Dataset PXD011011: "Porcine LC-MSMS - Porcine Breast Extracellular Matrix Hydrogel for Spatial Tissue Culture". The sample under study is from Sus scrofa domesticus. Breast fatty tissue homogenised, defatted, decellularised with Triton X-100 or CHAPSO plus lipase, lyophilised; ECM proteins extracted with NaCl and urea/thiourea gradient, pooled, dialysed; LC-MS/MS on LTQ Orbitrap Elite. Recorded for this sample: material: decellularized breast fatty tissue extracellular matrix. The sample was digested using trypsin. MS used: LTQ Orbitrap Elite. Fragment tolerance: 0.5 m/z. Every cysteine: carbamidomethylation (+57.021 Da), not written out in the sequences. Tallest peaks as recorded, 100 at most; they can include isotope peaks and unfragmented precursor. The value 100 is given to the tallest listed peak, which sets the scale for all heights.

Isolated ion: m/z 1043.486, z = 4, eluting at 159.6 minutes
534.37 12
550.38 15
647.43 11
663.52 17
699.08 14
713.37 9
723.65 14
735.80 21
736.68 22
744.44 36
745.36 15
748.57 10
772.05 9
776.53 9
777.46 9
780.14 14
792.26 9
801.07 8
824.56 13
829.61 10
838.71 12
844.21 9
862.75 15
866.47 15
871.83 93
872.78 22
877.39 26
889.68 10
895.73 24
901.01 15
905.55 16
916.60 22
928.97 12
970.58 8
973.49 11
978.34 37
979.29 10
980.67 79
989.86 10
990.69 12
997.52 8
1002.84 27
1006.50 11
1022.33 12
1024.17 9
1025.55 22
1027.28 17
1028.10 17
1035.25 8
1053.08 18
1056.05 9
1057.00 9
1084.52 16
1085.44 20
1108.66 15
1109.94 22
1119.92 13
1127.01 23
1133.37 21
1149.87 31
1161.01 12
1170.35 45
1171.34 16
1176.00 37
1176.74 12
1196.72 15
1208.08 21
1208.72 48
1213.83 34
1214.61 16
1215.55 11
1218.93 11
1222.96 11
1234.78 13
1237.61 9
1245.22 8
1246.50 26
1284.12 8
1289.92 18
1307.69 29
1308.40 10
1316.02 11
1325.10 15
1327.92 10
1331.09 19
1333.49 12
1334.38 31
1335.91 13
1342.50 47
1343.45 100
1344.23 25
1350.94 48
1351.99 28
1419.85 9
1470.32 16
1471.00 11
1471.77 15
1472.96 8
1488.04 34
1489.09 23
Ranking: no peptide assigned
Measured neutral mass: 4169.915 Da